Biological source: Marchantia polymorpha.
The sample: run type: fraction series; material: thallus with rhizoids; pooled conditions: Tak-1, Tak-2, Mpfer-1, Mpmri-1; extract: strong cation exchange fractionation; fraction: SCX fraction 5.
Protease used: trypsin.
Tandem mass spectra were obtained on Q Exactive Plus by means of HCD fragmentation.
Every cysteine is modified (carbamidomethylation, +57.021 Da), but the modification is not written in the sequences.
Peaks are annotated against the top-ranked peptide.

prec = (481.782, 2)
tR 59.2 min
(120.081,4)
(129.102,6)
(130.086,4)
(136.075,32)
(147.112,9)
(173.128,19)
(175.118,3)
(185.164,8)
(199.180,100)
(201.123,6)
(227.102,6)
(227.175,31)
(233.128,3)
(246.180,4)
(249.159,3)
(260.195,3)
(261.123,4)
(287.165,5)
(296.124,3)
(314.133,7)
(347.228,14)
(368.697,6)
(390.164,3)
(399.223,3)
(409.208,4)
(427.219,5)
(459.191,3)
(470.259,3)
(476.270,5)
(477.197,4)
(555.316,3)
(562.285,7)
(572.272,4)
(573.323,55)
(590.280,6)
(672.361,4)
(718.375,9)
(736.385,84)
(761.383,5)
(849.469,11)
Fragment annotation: 147.11: y1 +K | 260.20: y2 +L | 347.23: y3 +S | 476.27: y4 +E | 573.32: y5 +P | 287.17: y5++ | 736.39: y6 +Y | 368.70: y6++ | 849.47: y7 +I | 227.18: b2 +LI | 129.10: y1-H2O | 130.09: y1-NH3 | 555.32: y5-H2O | 718.38: y6-H2O | 199.18: a2 | 173.13: internal SL-CO | 201.12: internal SL | 227.10: internal PE | 233.13: internal YP-CO | 261.12: internal YP | 296.12: internal PES-H2O | 314.13: internal PES | 390.16: internal YPE | 427.22: internal PESL | 477.20: internal YPES | 136.08: imm. Y
Proposed peptide: LIYPESLK
Estimated probability: 99%
PTMs: none | Chemical formula: C46H75N9O13 | Calculated monoisotopic mass: 961.5484 Da | Precursor neutral mass: 961.549 Da | Stretches of unproven order: none